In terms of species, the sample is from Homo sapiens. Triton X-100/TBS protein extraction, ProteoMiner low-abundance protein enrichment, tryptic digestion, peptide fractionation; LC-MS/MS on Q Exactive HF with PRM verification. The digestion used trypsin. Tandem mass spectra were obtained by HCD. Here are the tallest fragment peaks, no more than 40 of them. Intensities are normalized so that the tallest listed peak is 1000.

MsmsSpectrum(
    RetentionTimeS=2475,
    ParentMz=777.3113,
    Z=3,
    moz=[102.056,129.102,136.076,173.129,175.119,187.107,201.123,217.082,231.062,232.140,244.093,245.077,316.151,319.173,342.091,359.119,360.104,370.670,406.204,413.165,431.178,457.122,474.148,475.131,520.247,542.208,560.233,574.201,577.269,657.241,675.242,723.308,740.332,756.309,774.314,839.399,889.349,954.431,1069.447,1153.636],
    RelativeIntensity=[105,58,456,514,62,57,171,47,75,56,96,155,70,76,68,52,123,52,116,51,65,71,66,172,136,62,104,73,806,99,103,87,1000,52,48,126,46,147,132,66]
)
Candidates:
* SIDDEDVDENEDDVYGNSSGR 99%
Modifications: none | Elemental formula: C91H136N26O46 | Theoretical neutral mass: 2328.9102 Da | Order not shown by the fragments: S1-I2, E5-D6, E9-E11
What each peak is: immonium E (102.056); immonium Y (136.076); a2 (173.129); y1 (175.119); b2 (201.123); internal-DE-CO (217.082); internal-DD (231.062); y2 (232.140); internal-EN (244.093); internal-DE (245.077); b3 (316.151); y3 (319.173); internal-DDE-H2O (342.091); internal-DEN (359.119); internal-DDE (360.104); y7²⁺ (370.670); y4 (406.204); b4-H2O (413.165); b4 (431.178); internal-NEDD (474.148); internal-DDED (475.131); y5 (520.247); b5-H2O (542.208); y6 (577.269); b6-H2O (657.241); b6 (675.242); y7-NH3 (723.308); y7 (740.332); b7-H2O (756.309); b7 (774.314); y8 (839.399); b8 (889.349); y9 (954.431); y10 (1069.447)